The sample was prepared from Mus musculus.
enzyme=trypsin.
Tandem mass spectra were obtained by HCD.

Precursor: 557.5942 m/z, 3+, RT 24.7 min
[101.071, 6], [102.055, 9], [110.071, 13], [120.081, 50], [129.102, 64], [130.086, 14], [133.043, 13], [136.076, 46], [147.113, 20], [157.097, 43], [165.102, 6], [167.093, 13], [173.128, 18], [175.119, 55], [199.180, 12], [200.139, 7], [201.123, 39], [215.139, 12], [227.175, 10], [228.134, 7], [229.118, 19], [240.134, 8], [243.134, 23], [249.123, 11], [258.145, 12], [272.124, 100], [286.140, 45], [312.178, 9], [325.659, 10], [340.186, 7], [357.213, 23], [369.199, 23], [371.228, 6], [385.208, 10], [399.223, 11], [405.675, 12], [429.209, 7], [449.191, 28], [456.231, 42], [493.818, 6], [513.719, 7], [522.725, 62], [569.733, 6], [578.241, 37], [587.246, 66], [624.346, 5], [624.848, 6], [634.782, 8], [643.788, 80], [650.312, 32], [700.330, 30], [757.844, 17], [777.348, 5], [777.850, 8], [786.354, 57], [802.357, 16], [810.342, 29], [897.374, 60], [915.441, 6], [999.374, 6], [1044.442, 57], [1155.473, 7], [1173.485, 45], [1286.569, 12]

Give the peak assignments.
175.119 y1 +R
312.178 y2 +H
369.199 y3 +G
456.231 y4 +S
650.312 y5 +H[Carbamidomethyl]
325.659 y5++
810.342 y6 +C[Carbamidomethyl]
405.675 y6++
897.374 y7 +S
449.191 y7++
1044.442 y8 +F
522.725 y8++
1173.485 y9 +E
587.246 y9++
1286.569 y10 +L
643.788 y10++
700.330 y11++ +L
757.844 y12++ +D
786.354 y13++ +G
157.097 b2 +VG
272.124 b3 +D
385.208 b4 +L
513.719 y8-H2O++
1155.473 y9-H2O
578.241 y9-H2O++
634.782 y10-H2O++
777.348 y13-H2O++
129.102 a2
357.213 a4
199.180 int(LL-CO)
201.123 int(DL-CO)
215.139 int(LE-CO)
227.175 int(LL)
229.118 int(DL)
243.134 int(LE)
286.140 int(GDL)
399.223 int(GDLL)
102.055 immonium E
110.071 immonium H
120.081 immonium F
133.043 immonium C(cam)
777.850 y13-H2O++ 13C

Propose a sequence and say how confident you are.
VGDLLEFSC[Carbamidomethyl]H[Carbamidomethyl]SGHR (confidence 90%)

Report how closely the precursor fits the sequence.
The calculated m/z equals 557.5950; accordingly, the error equals -1.4 ppm.

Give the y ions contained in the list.
y1, y2, y3, y4, y5, y6, y7, y8, y9, y10, y11, y12 and y13.

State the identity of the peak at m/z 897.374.
mz=897.374; ion=y7; description=the last 7 residues (SCHSGHR), charge 1+